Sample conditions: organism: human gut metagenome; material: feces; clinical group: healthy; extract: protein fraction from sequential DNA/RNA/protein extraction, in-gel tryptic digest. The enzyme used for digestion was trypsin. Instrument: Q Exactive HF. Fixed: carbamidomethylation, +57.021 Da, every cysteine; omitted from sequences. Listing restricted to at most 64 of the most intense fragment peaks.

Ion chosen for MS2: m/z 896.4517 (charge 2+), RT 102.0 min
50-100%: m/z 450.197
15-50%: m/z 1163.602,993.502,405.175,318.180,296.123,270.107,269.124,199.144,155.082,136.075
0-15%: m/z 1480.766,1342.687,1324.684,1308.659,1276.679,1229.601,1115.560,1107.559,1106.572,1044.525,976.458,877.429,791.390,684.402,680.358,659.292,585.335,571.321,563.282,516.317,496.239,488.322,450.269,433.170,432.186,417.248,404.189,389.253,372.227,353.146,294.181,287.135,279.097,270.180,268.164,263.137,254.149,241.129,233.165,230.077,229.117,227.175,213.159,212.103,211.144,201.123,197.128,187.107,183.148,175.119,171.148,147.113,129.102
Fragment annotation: 296.12 (y2 +NY), 353.15 (y3 +G), 450.20 (y4 +P), 563.28 (y5 +L), 254.15 (b3 +VGP), 571.32 (b6 +LGF), 684.40 (b7 +L), 1044.53 (b11), 1115.56 (b12 +A), 1229.60 (b13 +N), 1342.69 (b14 +L), 279.10 (y2-NH3), 432.19 (y4-H2O), 433.17 (y4-NH3), 1324.68 (b14-H2O), 129.10 (a2), 268.16 (internal-GPL), 269.12 (internal-PGN), 318.18 (internal-LGF), 136.08 (imm. Y)
Interpretation: VGPLGFLSTGDANLPGNY (99%)
Calculated mass: 1790.8839 Da | Error: +2.8 ppm | Explained intensity: 46% | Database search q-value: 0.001 | Observed mass: 1790.889 Da | Peptide ends: one end was not made by the enzyme | Residues the ladder does not order: V1-P3, L4-F6, S8-D11, N17-Y18